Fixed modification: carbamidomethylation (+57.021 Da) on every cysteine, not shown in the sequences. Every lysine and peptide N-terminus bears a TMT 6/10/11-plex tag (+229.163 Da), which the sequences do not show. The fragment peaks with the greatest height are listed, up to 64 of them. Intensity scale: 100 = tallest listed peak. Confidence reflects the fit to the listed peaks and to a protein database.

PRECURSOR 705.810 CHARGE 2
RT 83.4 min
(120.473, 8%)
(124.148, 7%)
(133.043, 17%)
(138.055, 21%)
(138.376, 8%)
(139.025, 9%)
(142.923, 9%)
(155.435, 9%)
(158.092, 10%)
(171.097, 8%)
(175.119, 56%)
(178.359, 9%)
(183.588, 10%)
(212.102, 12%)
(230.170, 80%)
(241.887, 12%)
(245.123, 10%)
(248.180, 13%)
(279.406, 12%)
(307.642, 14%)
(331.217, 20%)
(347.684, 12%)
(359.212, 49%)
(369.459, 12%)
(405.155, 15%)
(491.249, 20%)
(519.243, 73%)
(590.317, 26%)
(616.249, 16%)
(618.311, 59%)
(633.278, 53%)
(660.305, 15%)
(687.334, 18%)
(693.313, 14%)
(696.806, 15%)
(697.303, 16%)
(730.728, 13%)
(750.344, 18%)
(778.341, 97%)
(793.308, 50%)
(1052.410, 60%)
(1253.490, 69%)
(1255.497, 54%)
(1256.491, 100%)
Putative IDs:
- ECVCPNCSR	98%
Mods: only the fixed ones
Formula: C51[13C]4H92N17[15N]O19S3
Calculated mass: 1409.6053 Da
Backbone bonds with an ion: 5 of 8
Neutral mass: 1409.605 Da
Stretches of unproven order: P5-S8
Peak identities: 778.341 is b4+; 230.170 is tag ion; 519.243 is b2+; 1052.410 is y8+; 618.311 is b3+; 175.119 is y1+; 633.278 is y5+; 793.308 is y6+; 359.212 is b1+; 590.317 is a3+; 331.217 is a1+; 491.249 is a2+; 750.344 is a4+; 133.043 is immonium C(cam); 697.303 is prec-H2O++ isotope; 616.249 is y5-NH3+; 696.806 is prec-H2O++; 405.155 is y3-NH3+; 212.102 is internal PN; 245.123 is y2-NH3+; 158.092 is y1-NH3+

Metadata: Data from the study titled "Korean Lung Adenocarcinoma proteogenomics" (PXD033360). Sampled organism(s): Homo sapiens. Conditions of this sample: material: lung tissue; clinical group: never-smoker lung adenocarcinoma without EGFR or ALK alteration; extract: tryptic peptides, high-pH reversed-phase fraction, global proteome; fraction: 15. Proteins were proteolysed with trypsin. Run on Q Exactive, fragmented with HCD.